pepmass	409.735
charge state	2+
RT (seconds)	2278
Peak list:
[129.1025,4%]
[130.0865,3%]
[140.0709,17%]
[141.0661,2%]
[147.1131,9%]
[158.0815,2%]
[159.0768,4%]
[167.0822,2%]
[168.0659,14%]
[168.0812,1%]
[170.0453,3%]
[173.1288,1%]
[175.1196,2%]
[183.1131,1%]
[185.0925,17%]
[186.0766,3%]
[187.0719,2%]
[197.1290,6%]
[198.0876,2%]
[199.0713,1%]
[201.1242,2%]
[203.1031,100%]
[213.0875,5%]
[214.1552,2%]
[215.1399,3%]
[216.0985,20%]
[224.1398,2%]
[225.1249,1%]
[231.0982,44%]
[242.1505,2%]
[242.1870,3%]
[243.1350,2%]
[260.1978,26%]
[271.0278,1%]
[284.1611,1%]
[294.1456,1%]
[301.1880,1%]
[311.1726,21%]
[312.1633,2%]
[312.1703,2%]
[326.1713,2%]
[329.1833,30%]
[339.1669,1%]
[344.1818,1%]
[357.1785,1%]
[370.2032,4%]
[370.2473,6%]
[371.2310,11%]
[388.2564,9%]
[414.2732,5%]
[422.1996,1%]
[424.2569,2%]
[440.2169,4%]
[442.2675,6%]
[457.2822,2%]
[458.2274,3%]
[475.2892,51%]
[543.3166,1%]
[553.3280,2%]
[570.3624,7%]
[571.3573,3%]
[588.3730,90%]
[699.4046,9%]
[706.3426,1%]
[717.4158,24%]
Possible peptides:
  TELSQIK (confidence 99%)
Calculated monoisotopic mass: 817.4545 Da; Backbone bonds with an ion: 6 of 6; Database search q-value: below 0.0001; Measured neutral mass: 817.455 Da
Fragment ions: 147.1131: y(1) | 260.1978: y(2) | 388.2564: y(3) | 475.2892: y(4) | 588.3730: y(5) | 717.4158: y(6) | 231.0982: b(2) | 344.1818: b(3) | 129.1025: y(1)-H2O | 130.0865: y(1)-NH3 | 242.1870: y(2)-H2O | 370.2473: y(3)-H2O | 371.2310: y(3)-NH3 | 457.2822: y(4)-H2O | 570.3624: y(5)-H2O | 699.4046: y(6)-H2O | 213.0875: b(2)-H2O | 326.1713: b(3)-H2O | 203.1031: a(2) | 173.1288: internal LS-CO | 183.1131: internal LS-H2O | 198.0876: internal SQ-H2O | 201.1242: internal LS | 214.1552: internal QI-CO | 215.1399: internal EL-CO | 216.0985: internal SQ | 225.1249: internal EL-H2O | 242.1505: internal QI | 243.1350: internal EL | 311.1726: internal LSQ-H2O | 329.1833: internal LSQ | 442.2675: internal LSQI | 458.2274: internal ELSQ

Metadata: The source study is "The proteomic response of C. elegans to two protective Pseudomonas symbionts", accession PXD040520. Taxon: Caenorhabditis elegans. About 1,500 worms per replicate were lysed with SDS/guanidinium buffer, sonicated with glass beads, reduced, alkylated and digested by SP3. Label-free DDA HCD nanoLC-MS/MS used a 2 h gradient on a 50 cm C18 column with an Orbitrap Fusion Lumos. Proteins were proteolysed with trypsin. For these measurements the instrument was Orbitrap Fusion Lumos and fragmentation was done by HCD.